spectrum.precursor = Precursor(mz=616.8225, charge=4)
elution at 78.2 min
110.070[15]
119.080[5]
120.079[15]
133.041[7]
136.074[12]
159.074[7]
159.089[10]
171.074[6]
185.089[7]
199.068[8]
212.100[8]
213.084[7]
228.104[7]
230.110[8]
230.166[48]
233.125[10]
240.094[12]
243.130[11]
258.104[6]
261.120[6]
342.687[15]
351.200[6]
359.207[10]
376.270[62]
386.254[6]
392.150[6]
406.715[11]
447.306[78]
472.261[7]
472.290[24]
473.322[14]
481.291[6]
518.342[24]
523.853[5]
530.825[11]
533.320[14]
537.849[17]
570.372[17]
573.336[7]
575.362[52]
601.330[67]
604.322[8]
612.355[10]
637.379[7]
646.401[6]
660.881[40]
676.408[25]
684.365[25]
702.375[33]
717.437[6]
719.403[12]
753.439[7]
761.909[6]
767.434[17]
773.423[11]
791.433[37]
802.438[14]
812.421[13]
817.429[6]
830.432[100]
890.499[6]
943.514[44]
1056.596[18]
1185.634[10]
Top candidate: (+229.16)-ELETQLLEQC(+57.02)TVDTGAAK(+229.16)
Match probability: 0.99
Alternatives: none
Mods: a TMT 6/10/11-plex tag on the N-terminus, carbamidomethylation on C10 and a TMT 6/10/11-plex tag on K18; Molecular formula: C99[13C]8H180N24[15N]2O37S; Calculated mass: 2463.2933 Da; Precursor mass error: -13.1 ppm; Backbone bonds with an ion: 15 of 17; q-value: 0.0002; Protein match: Actin-related protein 10 (Actr10, Q9QZB7); Location: 174-191; Taxon: Mus musculus; Neutral mass: 2463.261 Da; Residues whose order the peaks leave open: Q9-T11
Fragment matches:
110.070[15] <?>
119.080[5] <?>
120.079[15] <?>
133.041[7] <immonium C(cam)>
136.074[12] <?>
159.074[7] <TG internal>
159.089[10] <?>
171.074[6] <?>
185.089[7] <?>
199.068[8] <?>
212.100[8] <TQ-H2O internal>
213.084[7] <?>
228.104[7] <?>
230.110[8] <TQ internal>
230.166[48] <cleaved tag>
233.125[10] <?>
240.094[12] <EQ-H2O internal>
243.130[11] <LE internal>
258.104[6] <EQ internal>
261.120[6] <?>
342.687[15] <?>
351.200[6] <?>
359.207[10] <b1>
376.270[62] <y1>
386.254[6] <?>
392.150[6] <?>
406.715[11] <?>
447.306[78] <y2>
472.261[7] <?>
472.290[24] <b2>
473.322[14] <?>
481.291[6] <?>
518.342[24] <y3>
523.853[5] <?>
530.825[11] <?>
533.320[14] <?>
537.849[17] <?>
570.372[17] <?>
573.336[7] <a3>
575.362[52] <y4>
601.330[67] <b3>
604.322[8] <?>
612.355[10] <?>
637.379[7] <?>
646.401[6] <?>
660.881[40] <?>
676.408[25] <y5>
684.365[25] <b4-H2O>
702.375[33] <b4>
717.437[6] <?>
719.403[12] <?>
753.439[7] <?>
761.909[6] <?>
767.434[17] <?>
773.423[11] <y6-H2O>
791.433[37] <y6>
802.438[14] <a5>
812.421[13] <b5-H2O>
817.429[6] <?>
830.432[100] <b5>
890.499[6] <y7>
943.514[44] <b6>
1056.596[18] <b7>
1185.634[10] <b8>

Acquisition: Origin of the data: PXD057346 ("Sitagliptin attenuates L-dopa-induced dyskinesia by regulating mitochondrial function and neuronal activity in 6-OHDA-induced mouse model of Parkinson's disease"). Source species: Mus musculus. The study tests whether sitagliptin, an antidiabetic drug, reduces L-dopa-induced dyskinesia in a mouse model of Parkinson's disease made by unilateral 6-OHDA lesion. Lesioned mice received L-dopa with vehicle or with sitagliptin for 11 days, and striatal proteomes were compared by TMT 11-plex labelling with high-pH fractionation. Cleaved with trypsin. Precursors were fragmented using HCD; instrument: Orbitrap Exploris 240.